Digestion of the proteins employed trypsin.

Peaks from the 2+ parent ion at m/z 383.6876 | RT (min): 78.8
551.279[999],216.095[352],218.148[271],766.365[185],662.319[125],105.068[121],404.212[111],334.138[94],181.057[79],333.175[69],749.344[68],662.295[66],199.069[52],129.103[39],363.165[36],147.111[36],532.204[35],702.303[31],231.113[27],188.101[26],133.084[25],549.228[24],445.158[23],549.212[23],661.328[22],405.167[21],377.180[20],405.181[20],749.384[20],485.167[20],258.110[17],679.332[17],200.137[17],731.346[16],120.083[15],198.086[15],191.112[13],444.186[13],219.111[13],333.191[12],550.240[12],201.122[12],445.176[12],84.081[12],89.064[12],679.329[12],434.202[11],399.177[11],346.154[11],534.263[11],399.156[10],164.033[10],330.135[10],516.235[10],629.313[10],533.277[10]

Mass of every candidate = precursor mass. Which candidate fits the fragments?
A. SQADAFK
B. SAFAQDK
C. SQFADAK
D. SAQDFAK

C fits best. Matched b and y ions per candidate: 4 for A, 3 for B, 10 for C and 4 for D.

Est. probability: 99%
Identified fragments: 551.28 (y5), 216.10 (b2), 218.15 (y2), 766.37 (precursor), 662.32 (y6-NH3), 404.21 (y4), 334.14 (internal-FAD), 333.18 (y3), 199.07 (b2-NH3), 129.10 (y1-H2O), 363.17 (b3), 147.11 (y1), 532.20 (b5-NH3), 188.10 (a2), 549.23 (b5), 661.33 (y6-H2O), 679.33 (y6), 200.14 (y2-H2O), 198.09 (b2-H2O), 219.11 (internal-FA), 201.12 (y2-NH3), 84.08 (Imm-K-NH3), 434.20 (b4)